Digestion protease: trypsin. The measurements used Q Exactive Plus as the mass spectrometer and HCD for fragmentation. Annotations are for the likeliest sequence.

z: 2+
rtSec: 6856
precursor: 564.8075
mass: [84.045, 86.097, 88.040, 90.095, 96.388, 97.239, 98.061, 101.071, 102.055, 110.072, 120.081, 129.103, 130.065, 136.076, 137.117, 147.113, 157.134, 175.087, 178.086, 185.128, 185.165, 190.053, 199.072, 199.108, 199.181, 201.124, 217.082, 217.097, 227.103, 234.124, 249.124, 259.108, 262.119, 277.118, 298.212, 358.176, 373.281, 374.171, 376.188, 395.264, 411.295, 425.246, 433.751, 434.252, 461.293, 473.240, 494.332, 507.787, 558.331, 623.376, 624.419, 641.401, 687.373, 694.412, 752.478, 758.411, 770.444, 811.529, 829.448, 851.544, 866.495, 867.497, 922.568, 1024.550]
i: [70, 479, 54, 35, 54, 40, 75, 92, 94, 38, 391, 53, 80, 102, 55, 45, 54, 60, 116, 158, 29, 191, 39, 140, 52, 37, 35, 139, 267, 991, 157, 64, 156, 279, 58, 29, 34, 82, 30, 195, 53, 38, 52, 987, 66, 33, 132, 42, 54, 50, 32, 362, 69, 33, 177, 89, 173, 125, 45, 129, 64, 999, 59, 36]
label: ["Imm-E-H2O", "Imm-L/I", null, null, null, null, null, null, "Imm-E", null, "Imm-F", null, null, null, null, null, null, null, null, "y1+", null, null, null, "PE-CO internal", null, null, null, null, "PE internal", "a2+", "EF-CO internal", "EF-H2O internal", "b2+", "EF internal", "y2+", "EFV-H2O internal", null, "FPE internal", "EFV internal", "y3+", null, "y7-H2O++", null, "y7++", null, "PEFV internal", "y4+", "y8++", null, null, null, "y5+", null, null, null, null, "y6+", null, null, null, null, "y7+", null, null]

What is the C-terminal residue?
The residue is arginine (R).

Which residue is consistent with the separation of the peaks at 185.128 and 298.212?
The two peaks differ by 113.084; this matches leucine or isoleucine (L/I), residue mass 113.084.

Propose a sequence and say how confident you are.
NFPEFVPLR(+10)
ID confidence: 99%

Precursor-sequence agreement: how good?
Taking 564.8074 as the calculated m/z, the error equals +0.1 ppm.

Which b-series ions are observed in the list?
b2.

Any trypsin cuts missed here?
No missed cleavages.

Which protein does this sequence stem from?
V-type proton ATPase catalytic subunit A isoform 2 (Vha68-2, Q27331), residues 465 to 473.